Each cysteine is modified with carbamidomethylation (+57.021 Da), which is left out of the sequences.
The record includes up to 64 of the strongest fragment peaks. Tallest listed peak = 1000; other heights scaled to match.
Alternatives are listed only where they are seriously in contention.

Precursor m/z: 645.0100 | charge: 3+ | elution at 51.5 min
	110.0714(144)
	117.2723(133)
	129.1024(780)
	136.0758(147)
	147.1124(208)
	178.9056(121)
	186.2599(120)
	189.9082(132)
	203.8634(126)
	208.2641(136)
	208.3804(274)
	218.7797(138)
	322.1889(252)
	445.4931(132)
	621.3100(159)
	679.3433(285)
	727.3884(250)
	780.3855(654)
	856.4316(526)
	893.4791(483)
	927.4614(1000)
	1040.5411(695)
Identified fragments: y1 147.1124; y6 679.3433; y7 780.3855; y8 893.4791; b6 727.3884; b7 856.4316; b8 927.4614; b9 1040.5411; y1-H2O 129.1024
Shortlist:
  VIRGWDEALLTMSKGEK (strong)
Formula: C85H141N23O26S | Monoisotopic mass: 1932.0139 Da | Error: -3.0 ppm | Bonds covered: 7 of 16 | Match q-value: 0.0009 | Observed mass: 1932.008 Da

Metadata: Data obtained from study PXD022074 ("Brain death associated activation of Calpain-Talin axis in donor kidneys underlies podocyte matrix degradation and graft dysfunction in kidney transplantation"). Sample from Homo sapiens. Sample conditions: run type: fraction series; material: kidney cortex biopsy, pooled; fraction: gel slice 18. Cleaved with trypsin. Spectrometer: Q Exactive HF.